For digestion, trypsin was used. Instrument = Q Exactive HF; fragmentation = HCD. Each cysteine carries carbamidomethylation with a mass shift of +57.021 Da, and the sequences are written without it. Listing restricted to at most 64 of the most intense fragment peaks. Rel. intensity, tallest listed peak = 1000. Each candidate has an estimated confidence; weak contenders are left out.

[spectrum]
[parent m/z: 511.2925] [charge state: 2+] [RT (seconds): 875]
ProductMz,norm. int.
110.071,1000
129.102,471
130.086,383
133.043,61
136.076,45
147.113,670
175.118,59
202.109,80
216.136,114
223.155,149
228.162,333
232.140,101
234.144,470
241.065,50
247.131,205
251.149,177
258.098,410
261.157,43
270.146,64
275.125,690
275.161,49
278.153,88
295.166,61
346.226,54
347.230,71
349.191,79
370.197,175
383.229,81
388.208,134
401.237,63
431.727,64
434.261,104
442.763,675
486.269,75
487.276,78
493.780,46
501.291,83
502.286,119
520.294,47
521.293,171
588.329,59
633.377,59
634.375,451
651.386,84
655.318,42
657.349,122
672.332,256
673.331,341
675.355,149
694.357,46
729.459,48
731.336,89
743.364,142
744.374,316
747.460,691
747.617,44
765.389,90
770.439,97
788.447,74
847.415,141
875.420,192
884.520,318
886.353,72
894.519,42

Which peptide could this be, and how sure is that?
HHILSSLSK
Probability correct: 99%

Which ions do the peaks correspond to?
110.071 is H immonium, 747.460 is y_7, 275.125 is b_2, 442.763 is y_8++, 147.113 is y_1, 129.102 is y_1-H2O, 234.144 is y_2, 634.375 is y_6, 130.086 is y_1-NH3, 884.520 is y_8, 247.131 is a_2, 251.149 is b_4++, 370.197 is b_3-H2O, 521.293 is y_5, 675.355 is b_6, 388.208 is b_3, 657.349 is b_6-H2O, 502.286 is precursor-H2O++, 216.136 is y_2-H2O, 434.261 is y_4, 501.291 is b_4, 788.447 is b_7, 347.230 is y_3, 401.237 is int. ILSS, 588.329 is b_5

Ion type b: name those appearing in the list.
b2, b3, b4, b5, b6 and b7.

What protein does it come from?
Defensin beta 129 (DEFB129, F6ZHP3), residues 97 to 105.

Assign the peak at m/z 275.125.
The peak at m/z 275.125 comes from b_2, that is, the first 2 residues (HH), charge 1+.

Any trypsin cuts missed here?
The peptide contains none.